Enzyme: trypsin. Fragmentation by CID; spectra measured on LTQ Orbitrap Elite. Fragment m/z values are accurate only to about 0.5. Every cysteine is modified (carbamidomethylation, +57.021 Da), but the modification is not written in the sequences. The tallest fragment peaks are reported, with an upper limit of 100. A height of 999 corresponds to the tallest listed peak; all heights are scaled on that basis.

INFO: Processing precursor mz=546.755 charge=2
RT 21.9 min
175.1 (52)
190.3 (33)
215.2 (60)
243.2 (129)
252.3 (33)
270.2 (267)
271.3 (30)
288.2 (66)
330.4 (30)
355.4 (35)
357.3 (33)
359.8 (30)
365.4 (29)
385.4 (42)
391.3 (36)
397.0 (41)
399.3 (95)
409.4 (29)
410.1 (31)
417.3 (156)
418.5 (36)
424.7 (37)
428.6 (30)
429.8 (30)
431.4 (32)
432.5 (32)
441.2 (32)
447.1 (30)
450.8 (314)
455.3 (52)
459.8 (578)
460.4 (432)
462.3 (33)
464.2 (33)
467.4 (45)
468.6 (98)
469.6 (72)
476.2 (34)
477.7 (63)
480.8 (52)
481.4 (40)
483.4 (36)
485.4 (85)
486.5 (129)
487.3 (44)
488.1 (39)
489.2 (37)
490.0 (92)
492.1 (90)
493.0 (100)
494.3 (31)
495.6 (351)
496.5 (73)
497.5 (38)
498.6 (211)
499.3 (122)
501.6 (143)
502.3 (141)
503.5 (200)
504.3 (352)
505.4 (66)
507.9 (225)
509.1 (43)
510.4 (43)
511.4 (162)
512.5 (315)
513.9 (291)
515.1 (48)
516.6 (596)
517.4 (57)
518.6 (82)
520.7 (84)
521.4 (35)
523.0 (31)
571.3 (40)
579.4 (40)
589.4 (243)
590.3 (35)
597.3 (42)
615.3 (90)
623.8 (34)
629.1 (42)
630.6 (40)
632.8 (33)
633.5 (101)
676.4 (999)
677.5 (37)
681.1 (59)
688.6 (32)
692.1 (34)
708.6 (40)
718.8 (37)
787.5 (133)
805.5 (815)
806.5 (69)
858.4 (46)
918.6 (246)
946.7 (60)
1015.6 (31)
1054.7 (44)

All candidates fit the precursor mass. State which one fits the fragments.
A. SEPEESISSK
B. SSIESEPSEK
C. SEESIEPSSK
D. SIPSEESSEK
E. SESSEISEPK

The answer is B.

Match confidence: 99%
Ion assignments: 175.1 b2 | 270.2 b3-H2O | 288.2 b3 | 399.3 b4-H2O | 417.3 b4 | 418.5 b4 13C | 459.8 y8(2+) | 460.4 y4 | 503.5 y9(2+) | 504.3 b5 | 505.4 b5 13C | 589.4 y5 | 590.3 y5 13C | 615.3 b6-H2O | 633.5 b6 | 676.4 y6 | 677.5 y6 13C | 787.5 y7-H2O | 805.5 y7 | 806.5 y7 13C | 918.6 y8 | 946.7 b9